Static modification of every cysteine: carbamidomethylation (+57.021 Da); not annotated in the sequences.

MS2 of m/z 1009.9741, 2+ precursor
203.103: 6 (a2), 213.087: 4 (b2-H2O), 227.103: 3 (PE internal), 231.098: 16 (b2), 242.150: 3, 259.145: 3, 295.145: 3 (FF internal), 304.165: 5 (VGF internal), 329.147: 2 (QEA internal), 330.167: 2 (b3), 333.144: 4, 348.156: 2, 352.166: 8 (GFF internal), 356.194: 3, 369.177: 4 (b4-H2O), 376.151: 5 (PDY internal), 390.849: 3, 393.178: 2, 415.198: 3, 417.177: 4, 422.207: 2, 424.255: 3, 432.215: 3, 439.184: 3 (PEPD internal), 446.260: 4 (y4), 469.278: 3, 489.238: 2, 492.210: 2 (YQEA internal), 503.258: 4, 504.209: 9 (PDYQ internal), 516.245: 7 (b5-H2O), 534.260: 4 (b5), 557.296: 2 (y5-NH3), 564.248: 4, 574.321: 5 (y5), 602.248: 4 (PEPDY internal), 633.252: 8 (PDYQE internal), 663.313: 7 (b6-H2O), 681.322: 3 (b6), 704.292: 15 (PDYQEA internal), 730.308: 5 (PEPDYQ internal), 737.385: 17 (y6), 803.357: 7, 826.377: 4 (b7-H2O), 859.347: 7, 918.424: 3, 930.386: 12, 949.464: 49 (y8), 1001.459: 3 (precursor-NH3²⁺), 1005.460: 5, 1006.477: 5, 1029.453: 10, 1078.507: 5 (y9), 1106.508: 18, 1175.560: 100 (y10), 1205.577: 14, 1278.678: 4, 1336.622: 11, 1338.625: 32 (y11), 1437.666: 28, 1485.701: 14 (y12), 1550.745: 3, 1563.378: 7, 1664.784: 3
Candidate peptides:
  TEVGFFYPEPDYQEAVK (99%)
Modified residues: none
Precursor mass error: +1.3 ppm
Share of listed intensity explained: 66%
Protein: Alpha/beta fold hydrolase (FUT82_12860, A0A0B7GWZ7)
Location: 147-163
Measured neutral mass: 2017.934 Da

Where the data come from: Experimental condition: organism: Treponema phagedenis; material: cell pellet. Digested with trypsin. Mass spectrometer used: Q Exactive.